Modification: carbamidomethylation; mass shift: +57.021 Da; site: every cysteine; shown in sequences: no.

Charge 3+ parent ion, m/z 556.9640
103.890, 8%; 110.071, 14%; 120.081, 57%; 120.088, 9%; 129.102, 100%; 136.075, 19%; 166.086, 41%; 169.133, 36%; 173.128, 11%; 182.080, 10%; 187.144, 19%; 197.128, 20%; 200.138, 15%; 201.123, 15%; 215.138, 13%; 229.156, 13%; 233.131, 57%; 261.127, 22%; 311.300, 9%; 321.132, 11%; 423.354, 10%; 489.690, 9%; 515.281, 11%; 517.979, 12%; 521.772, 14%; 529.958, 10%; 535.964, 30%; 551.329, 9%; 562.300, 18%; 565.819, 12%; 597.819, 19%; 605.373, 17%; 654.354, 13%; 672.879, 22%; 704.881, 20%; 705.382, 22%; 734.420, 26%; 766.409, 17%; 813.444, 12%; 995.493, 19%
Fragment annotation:
166.09 y1
605.37 y5
734.42 y6
995.49 y8
562.30 y9 2+
597.82 y10 2+
654.35 y11 2+
704.88 y12 2+
261.13 b2
565.82 y10-CH4SO 2+
197.13 b2-CH4SO
233.13 a2
120.08 Imm-F
705.38 y12 2+ isotope
Proposed peptides:
1. M(ox)LTLAKNM(ox)EVRAIF - very high
Modified residues: oxidation on M1 and oxidation on M8; Elemental formula: C73H125N19O21S2; Protein match: 2',3'-cyclic-nucleotide 3'-phosphodiesterase (CNP, P09543); Taxon: Homo sapiens; Precursor neutral mass: 1667.870 Da

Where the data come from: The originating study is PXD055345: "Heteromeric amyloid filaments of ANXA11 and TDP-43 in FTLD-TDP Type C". The analysed material came from Homo sapiens. Sample conditions: material: prefrontal cortex, sarkosyl-insoluble filament extract; clinical group: FTLD-TDP type C; extract: sarkosyl-insoluble, chymotrypsin digest; fraction: 5. The proteins were cleaved with chymotrypsin. Acquisition: HCD on Q Exactive Plus.